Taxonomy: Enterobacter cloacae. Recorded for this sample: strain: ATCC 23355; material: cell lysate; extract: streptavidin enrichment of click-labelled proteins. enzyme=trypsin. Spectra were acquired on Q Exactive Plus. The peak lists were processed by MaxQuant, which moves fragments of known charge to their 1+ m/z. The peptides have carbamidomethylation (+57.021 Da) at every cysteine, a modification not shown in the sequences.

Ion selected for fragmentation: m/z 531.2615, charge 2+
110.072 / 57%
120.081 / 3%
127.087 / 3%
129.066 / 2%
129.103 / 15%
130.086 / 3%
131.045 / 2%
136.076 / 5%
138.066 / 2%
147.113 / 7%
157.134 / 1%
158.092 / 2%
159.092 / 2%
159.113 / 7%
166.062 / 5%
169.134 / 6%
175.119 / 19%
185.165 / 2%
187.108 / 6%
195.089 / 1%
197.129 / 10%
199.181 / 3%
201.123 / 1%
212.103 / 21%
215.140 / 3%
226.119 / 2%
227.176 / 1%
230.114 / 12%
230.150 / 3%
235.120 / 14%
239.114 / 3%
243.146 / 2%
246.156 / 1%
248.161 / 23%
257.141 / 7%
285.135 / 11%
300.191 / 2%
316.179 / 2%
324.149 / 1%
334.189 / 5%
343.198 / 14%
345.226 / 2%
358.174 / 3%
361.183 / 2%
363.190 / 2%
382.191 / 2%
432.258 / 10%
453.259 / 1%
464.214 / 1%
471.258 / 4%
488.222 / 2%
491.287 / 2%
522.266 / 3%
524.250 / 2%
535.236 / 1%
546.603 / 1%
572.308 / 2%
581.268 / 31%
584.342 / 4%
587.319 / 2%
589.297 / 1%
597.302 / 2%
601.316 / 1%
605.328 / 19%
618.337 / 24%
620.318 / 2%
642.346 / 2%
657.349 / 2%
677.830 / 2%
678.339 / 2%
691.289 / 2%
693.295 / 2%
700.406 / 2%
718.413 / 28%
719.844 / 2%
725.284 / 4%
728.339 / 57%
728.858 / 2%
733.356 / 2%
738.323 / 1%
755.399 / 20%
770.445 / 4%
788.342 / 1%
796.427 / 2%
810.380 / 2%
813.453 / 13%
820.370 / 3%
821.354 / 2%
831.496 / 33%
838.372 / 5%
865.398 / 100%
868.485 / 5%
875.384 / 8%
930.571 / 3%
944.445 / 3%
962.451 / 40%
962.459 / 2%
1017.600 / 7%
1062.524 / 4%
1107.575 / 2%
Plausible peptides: {"VPHFGYADR": "99%"}
Modifications: none | Precursor mass error: -0.5 ppm | Intensity explained: 48% | Bond coverage: 7 of 8 | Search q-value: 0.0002 | Precursor neutral mass: 1060.508 Da | Order not fixed by the main ion series: A7-D8
Peak annotations:
175.119	y(1)
361.183	y(3)
524.250	y(4)
581.268	y(5)
728.339	y(6)
865.398	y(7)
962.451	y(8)
197.129	b(2)
334.189	b(3)
158.092	y(1)-NH3
944.445	y(8)-H2O
316.179	b(3)-H2O
169.134	a(2)
235.120	int. PH
257.141	int. HF-CO
285.135	int. HF
382.191	int. PHF
110.072	Imm-H
120.081	Imm-F
136.076	Imm-Y